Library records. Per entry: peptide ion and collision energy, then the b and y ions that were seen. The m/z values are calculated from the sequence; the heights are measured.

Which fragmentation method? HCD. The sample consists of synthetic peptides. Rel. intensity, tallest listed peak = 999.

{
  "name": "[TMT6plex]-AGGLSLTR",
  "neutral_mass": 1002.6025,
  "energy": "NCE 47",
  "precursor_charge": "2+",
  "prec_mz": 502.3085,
  "mass": [175.1190, 276.1666, 301.2073, 358.2288, 389.2507, 415.2502, 476.2827, 528.3343, 589.3668, 615.3663, 646.3882, 703.4097, 728.4504],
  "intensity": [999, 110, 180, 120, 60, 629, 80, 759, 20, 829, 40, 150, 70],
  "ion": ["y_1", "y_2", "b_1", "b_2", "y_3", "b_3", "y_4", "b_4", "y_5", "b_5", "y_6", "y_7", "b_6"]
}

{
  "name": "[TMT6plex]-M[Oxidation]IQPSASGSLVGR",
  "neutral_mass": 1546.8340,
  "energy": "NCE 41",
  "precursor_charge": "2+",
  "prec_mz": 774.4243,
  "mass": [175.1190, 232.1404, 331.2088, 377.2056, 444.2929, 465.7538, 490.2897, 531.3250, 588.3464, 618.3483, 675.3784, 746.4155, 802.4330, 833.4476, 873.4702, 930.5003, 1058.5588, 1104.5557, 1171.6429],
  "intensity": [519, 190, 140, 400, 110, 10, 120, 70, 180, 220, 150, 170, 30, 150, 20, 999, 220, 20, 240],
  "ion": ["y_1", "y_2", "y_3", "b_1", "y_4", "y_10^2+", "b_2", "y_5", "y_6", "b_3", "y_7", "y_8", "b_5", "y_9", "b_6", "y_10", "y_11", "b_9", "y_12"]
}

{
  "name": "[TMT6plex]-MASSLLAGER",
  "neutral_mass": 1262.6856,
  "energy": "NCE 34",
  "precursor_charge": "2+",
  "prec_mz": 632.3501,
  "mass": [175.1190, 304.1616, 361.2107, 432.2478, 519.2798, 545.3042, 606.3119, 658.3882, 719.3959, 745.4203, 832.4800, 903.5171, 960.5386, 1089.5812],
  "intensity": [999, 30, 500, 230, 140, 90, 290, 60, 539, 80, 500, 579, 110, 200],
  "ion": ["y_1", "y_2", "b_1", "b_2", "b_3", "y_5", "b_4", "y_6", "b_5", "y_7", "b_6", "b_7", "b_8", "b_9"]
}

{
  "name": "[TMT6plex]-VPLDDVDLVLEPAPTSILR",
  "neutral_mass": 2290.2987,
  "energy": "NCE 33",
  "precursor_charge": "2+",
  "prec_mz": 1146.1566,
  "mass": [175.1190, 288.2030, 329.2386, 426.2914, 488.3191, 539.3754, 654.4024, 686.4196, 769.4293, 854.5094, 868.4977, 982.0410, 983.5247, 1096.6088, 1195.6771, 1308.7612, 1423.8156, 1437.8038, 1522.8839, 1637.9109, 1963.0746],
  "intensity": [60, 10, 999, 20, 10, 30, 180, 50, 140, 370, 30, 40, 200, 180, 130, 160, 40, 80, 60, 60, 80],
  "ion": ["y_1", "y_2", "b_1", "b_2", "y_4", "b_3", "b_4", "y_6", "b_5", "y_8", "b_6", "y_18^2+", "b_7", "b_8", "b_9", "b_10", "y_13", "b_11", "y_14", "y_15", "y_18"]
}

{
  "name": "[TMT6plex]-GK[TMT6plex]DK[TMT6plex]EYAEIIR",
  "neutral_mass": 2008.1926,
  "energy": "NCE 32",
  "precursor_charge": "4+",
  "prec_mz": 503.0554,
  "mass": [175.1190, 288.2030, 322.7284, 372.9163, 380.2419, 401.2871, 415.9305, 470.2850, 493.9640, 530.3297, 536.9782, 574.6729, 575.0100, 601.3668, 612.3676, 625.8690, 683.3824, 764.4301, 804.9637, 861.5057, 862.0114, 893.4727],
  "intensity": [490, 20, 20, 30, 380, 130, 190, 90, 140, 40, 999, 759, 729, 60, 390, 350, 20, 70, 210, 130, 140, 20],
  "ion": ["y_1", "y_2", "b_2^2+", "b_4^3+", "b_3^2+", "y_3", "b_5^3+", "b_6^3+", "b_7^3+", "y_4", "b_8^3+", "b_9^3+", "y_10^3+", "y_5", "b_10^3+", "y_8^2+", "y_9^2+", "y_6", "b_8^2+", "b_9^2+", "y_10^2+", "y_7"]
}

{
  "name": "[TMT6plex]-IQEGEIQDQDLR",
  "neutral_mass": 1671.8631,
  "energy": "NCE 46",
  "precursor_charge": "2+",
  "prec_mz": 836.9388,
  "mass": [175.1190, 288.2030, 343.2543, 403.2299, 471.3128, 531.2885, 600.3555, 646.3155, 657.3769, 774.3741, 786.4195, 887.4581, 899.5035, 1073.5222, 1142.5891],
  "intensity": [500, 999, 250, 20, 170, 140, 100, 20, 130, 10, 270, 30, 30, 20, 10],
  "ion": ["y_1", "y_2", "b_1", "y_3", "b_2", "y_4", "b_3", "y_5", "b_4", "y_6", "b_5", "y_7", "b_6", "y_9", "b_8"]
}

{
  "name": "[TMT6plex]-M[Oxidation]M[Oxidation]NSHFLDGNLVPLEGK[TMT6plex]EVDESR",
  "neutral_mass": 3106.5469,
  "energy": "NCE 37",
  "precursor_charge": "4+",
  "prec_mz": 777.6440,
  "mass": [175.1190, 262.1510, 391.1936, 431.6911, 505.2253, 506.2205, 561.7673, 567.3191, 574.8091, 605.2889, 619.2808, 638.2839, 639.3304, 647.7915, 695.8724, 704.8130, 725.3160, 744.3988, 761.3550, 793.9330, 850.4750, 862.3749, 907.4965, 936.0072, 993.5207, 1050.0627, 1123.5969, 1148.6108, 1487.7903],
  "intensity": [90, 180, 240, 270, 130, 40, 30, 30, 150, 50, 60, 30, 80, 20, 70, 140, 110, 999, 80, 160, 50, 40, 30, 140, 130, 90, 40, 30, 140],
  "ion": ["y_1", "y_2", "y_3", "b_5^2+", "b_6^2+", "y_4", "b_7^2+", "y_13^3+", "y_8^2+", "y_5", "b_8^2+", "b_3", "y_9^2+", "b_9^2+", "y_10^2+", "b_10^2+", "b_4", "y_11^2+", "b_11^2+", "y_12^2+", "y_13^2+", "b_5", "y_14^2+", "y_15^2+", "y_16^2+", "y_17^2+", "y_18^2+", "y_8", "y_11"]
}

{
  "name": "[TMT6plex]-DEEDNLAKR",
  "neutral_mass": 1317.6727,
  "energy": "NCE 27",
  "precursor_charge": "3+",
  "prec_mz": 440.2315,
  "mass": [175.1190, 244.1712, 301.1927, 303.2139, 345.1971, 358.7061, 374.2510, 423.2274, 474.2397, 487.3351, 601.3780, 603.2823, 718.3093, 832.3522],
  "intensity": [270, 150, 430, 220, 70, 200, 999, 80, 390, 280, 130, 340, 679, 659],
  "ion": ["y_1", "y_4^2+", "y_5^2+", "y_2", "b_1", "y_6^2+", "y_3", "y_7^2+", "b_2", "y_4", "y_5", "b_3", "b_4", "b_5"]
}

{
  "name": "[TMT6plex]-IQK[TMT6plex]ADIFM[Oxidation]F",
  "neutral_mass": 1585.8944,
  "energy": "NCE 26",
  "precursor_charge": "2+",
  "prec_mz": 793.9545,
  "mass": [313.1216, 343.2543, 450.3076, 460.1901, 471.3128, 507.8210, 564.3631, 573.2741, 637.8973, 711.4150, 828.5707, 899.6078, 1014.6348, 1116.5961, 1127.7189, 1244.6547, 1274.7872],
  "intensity": [70, 100, 30, 50, 30, 999, 270, 20, 519, 669, 20, 40, 110, 40, 130, 80, 110],
  "ion": ["y_2", "b_1", "b_4^2+", "y_3", "b_2", "b_5^2+", "b_6^2+", "y_4", "b_7^2+", "b_8^2+", "b_3", "b_4", "b_5", "y_7", "b_6", "y_8", "b_7"]
}

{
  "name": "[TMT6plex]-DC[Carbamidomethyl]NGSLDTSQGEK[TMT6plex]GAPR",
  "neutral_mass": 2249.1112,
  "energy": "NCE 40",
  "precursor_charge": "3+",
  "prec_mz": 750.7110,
  "mass": [175.1190, 272.1717, 343.2088, 345.1971, 379.2477, 400.2303, 472.2798, 505.2278, 579.8251, 619.2708, 630.3489, 676.2922, 687.8624, 757.4882, 763.3242, 816.4312, 873.4526, 876.4083, 943.5522, 953.4680, 954.4621, 991.4352, 1038.5071, 1071.6108, 1158.6428, 1179.5149, 1259.6906, 1374.7175],
  "intensity": [670, 411, 129, 588, 235, 259, 82, 176, 106, 259, 881, 353, 106, 165, 611, 176, 82, 212, 270, 141, 200, 999, 317, 129, 212, 94, 188, 118],
  "ion": ["y_1", "y_2", "y_3", "b_1", "y_5^2+", "y_4", "y_7^2+", "b_2", "y_9^2+", "b_3", "y_10^2+", "b_4", "y_11^2+", "y_5", "b_5", "y_14^2+", "y_15^2+", "b_6", "y_7", "y_16^2+", "b_14^2+", "b_7", "b_16^2+", "y_8", "y_9", "b_9", "y_10", "y_11"]
}

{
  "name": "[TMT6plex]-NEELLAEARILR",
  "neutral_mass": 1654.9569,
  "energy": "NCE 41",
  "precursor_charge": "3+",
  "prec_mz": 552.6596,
  "mass": [175.1190, 288.2030, 314.7163, 344.2131, 379.2376, 401.2871, 414.7561, 471.2982, 473.2557, 527.8402, 557.3882, 592.3615, 602.2983, 628.3458, 628.4253, 656.8828, 684.8879, 715.3824, 741.4299, 757.4679, 828.4664, 899.5035, 941.5891, 1028.5461, 1054.6731, 1099.5833],
  "intensity": [500, 80, 679, 110, 20, 140, 30, 40, 350, 150, 10, 100, 999, 150, 30, 60, 50, 639, 180, 40, 240, 110, 50, 60, 20, 20],
  "ion": ["y_1", "y_2", "y_5^2+", "b_1", "y_6^2+", "y_3", "y_7^2+", "y_8^2+", "b_2", "y_9^2+", "y_4", "y_10^2+", "b_3", "b_9^2+", "y_5", "y_11^2+", "b_10^2+", "b_4", "b_11^2+", "y_6", "b_5", "b_6", "y_8", "b_7", "y_9", "b_8"]
}

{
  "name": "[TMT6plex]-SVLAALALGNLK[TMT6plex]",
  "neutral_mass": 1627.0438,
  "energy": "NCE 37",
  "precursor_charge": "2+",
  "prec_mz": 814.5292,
  "mass": [317.2022, 376.2757, 416.2707, 489.3598, 529.3547, 600.3918, 603.4027, 660.4242, 671.4290, 773.5082, 784.5130, 844.5453, 855.5501, 957.6295, 968.6342, 1025.6556, 1028.6665, 1099.7036, 1139.6986, 1212.7877, 1252.7826, 1311.8561],
  "intensity": [460, 719, 679, 190, 999, 739, 180, 609, 889, 460, 619, 569, 569, 320, 190, 80, 340, 350, 100, 230, 70, 80],
  "ion": ["b_1", "y_1", "b_2", "y_2", "b_3", "b_4", "y_3", "y_4", "b_5", "y_5", "b_6", "y_6", "b_7", "y_7", "b_8", "b_9", "y_8", "y_9", "b_10", "y_10", "b_11", "y_11"]
}

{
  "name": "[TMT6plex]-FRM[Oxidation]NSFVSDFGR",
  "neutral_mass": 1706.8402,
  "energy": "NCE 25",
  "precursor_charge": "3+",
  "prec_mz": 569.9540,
  "mass": [175.1190, 267.1735, 340.6912, 379.2088, 397.7127, 441.2287, 494.2358, 514.7629, 564.2971, 581.2678, 607.8131, 665.3266, 680.3362, 738.8608, 767.3715, 827.4046, 914.4366, 1028.4796],
  "intensity": [70, 40, 20, 979, 20, 30, 20, 40, 230, 100, 10, 999, 70, 40, 70, 40, 20, 20],
  "ion": ["y_1", "b_2^2+", "b_3^2+", "y_3", "b_4^2+", "b_5^2+", "y_4", "b_6^2+", "b_7^2+", "y_5", "b_8^2+", "b_9^2+", "y_6", "b_10^2+", "b_11^2+", "y_7", "y_8", "y_9"]
}

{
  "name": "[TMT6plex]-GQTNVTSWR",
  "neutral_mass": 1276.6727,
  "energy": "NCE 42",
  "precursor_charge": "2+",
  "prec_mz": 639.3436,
  "mass": [175.1190, 287.1917, 361.1983, 415.2502, 448.2303, 516.2979, 549.2780, 648.3464, 729.4092, 762.3893, 830.4570, 863.4370, 917.4890, 991.4955],
  "intensity": [999, 270, 120, 320, 150, 220, 140, 90, 340, 90, 230, 110, 150, 50],
  "ion": ["y_1", "b_1", "y_2", "b_2", "y_3", "b_3", "y_4", "y_5", "b_5", "y_6", "b_6", "y_7", "b_7", "y_8"]
}